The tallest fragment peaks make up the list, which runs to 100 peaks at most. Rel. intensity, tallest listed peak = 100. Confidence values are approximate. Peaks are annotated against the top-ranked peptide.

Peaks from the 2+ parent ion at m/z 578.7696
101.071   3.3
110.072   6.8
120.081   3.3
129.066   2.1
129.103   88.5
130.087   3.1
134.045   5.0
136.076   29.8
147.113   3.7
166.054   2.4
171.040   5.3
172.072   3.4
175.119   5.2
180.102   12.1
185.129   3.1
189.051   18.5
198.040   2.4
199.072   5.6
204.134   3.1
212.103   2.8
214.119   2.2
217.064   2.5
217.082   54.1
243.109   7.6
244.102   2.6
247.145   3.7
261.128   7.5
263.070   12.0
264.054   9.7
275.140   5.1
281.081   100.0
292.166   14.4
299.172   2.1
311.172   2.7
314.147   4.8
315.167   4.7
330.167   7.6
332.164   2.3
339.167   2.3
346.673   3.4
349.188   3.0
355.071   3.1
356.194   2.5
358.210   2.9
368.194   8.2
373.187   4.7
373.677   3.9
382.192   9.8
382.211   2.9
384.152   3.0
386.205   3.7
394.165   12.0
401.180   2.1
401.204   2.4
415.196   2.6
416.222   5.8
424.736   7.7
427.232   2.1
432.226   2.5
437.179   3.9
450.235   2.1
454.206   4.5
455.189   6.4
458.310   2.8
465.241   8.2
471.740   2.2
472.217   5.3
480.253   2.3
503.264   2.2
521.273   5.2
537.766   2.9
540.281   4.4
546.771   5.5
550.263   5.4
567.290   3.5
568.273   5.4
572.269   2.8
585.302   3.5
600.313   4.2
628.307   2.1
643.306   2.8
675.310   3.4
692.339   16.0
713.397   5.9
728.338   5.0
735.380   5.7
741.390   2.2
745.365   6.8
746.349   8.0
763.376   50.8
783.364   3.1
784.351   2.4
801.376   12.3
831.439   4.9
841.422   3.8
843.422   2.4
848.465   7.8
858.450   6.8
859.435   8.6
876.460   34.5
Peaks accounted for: 101.071 internal-AG-CO, 129.066 internal-AG, 134.045 y1+, 136.076 imm Y, 172.072 internal-GN, 185.129 internal-AL, 217.082 y2-CH4SO+, 243.109 internal-AGN, 261.128 internal-LM[+15.9949], 263.070 y2-H2O+, 275.140 b2-NH3+, 281.081 y2+, 292.166 b2+, 299.172 internal-NAL, 314.147 internal-AGNA, 330.167 y3-CH4SO+, 332.164 b3-NH3+, 346.673 b7++, 349.188 b3+, 356.194 internal-GNAL, 358.210 internal-KGTA, 373.187 b8-H2O++, 373.677 b8-NH3++, 382.192 b8++, 394.165 y3+, 401.204 y4-CH4SO+, 432.226 b4-H2O+, 450.235 b4+, 503.264 b5-H2O+, 521.273 b5+, 546.771 parent-CH4SO++, 572.269 y6-CH4SO+, 643.306 y7-CH4SO+, 675.310 b7-NH3+, 692.339 b7+, 735.380 a8+, 745.365 b8-H2O+, 746.349 b8-NH3+, 763.376 b8+, 801.376 y9-CH4SO+, 848.465 a9+, 858.450 b9-H2O+, 859.435 b9-NH3+, 876.460 b9+
Candidates:
1. YKGTAGNALM[+15.9949]D: 0.98
Mods: oxidation on M10 | Chemical formula: C48H77N13O18S | Theoretical neutral mass: 1155.5230 Da | Precursor mass error: +1.4 ppm | Explained intensity: 60% | Backbone bonds with an ion: 8 of 10 | Protein: Fibrinogen beta chain (Fgb, Q8K0E8) | Residues: 365-375 | Organism: Mus musculus | Measured neutral mass: 1155.525 Da | Peptide ends: one end was not made by the enzyme | Order not fixed by the main ion series: Y1-K2, G6-N7

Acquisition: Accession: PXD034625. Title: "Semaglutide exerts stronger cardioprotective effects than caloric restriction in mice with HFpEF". Sampled organism(s): Mus musculus. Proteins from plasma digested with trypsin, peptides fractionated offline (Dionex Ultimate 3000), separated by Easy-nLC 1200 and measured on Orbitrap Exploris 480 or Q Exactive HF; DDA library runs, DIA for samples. Digest: trypsin. The data were collected using HCD fragmentation.